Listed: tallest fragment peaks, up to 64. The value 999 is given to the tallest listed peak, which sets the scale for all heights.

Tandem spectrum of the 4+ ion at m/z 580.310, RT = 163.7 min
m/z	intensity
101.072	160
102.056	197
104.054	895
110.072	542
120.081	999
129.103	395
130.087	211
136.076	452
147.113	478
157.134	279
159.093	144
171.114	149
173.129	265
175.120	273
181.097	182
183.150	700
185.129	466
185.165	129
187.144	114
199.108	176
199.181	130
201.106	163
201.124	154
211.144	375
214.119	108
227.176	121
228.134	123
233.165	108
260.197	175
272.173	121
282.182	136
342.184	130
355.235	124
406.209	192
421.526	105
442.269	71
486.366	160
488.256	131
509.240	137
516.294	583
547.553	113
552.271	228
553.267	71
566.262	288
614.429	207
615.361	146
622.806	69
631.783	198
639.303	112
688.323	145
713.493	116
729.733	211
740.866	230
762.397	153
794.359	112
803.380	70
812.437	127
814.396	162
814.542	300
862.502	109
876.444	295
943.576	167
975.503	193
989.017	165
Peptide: MPLATSTDHGHNLQ[Deamidated]TVQLLIK - confident, 98%
Chemical formula: C101H168N28O32S
Explained intensity: 39%
Species: Homo sapiens
Precursor neutral mass: 2317.211 Da
Order not shown by the fragments: P2-L3, A4-N12
Identified fragments:
m/z 147.113: y1 +K
m/z 260.197: y2 +I
m/z 187.144: y3 2+ +L
m/z 486.366: y4 +L
m/z 614.429: y5 +Q
m/z 713.493: y6 +V
m/z 814.542: y7 +T
m/z 943.576: y8 +Q[Deamidated]
m/z 989.017: y18 2+
m/z 729.733: y20 3+ +PL
m/z 547.553: y20 4+
m/z 342.184: b3 +MPL
m/z 631.783: b12 2+
m/z 421.526: b12 3+
m/z 688.323: b13 2+ +L
m/z 803.380: b15 2+ +Q[Deamidated]T
m/z 129.103: y1-H2O
m/z 130.087: y1-NH3
m/z 794.359: b15-H2O 2+
m/z 201.106: a2
m/z 282.182: int. PLA
m/z 355.235: int. QLL
m/z 442.269: int. TVQL
m/z 101.072: Q immonium
m/z 104.054: M immonium
m/z 110.072: H immonium

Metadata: The analysed material came from Homo sapiens. Experimental condition: material: cells; extract: HLA class I bound peptides (immunoprecipitation); fraction: SCX fraction 3. Fragmentation technique: HCD.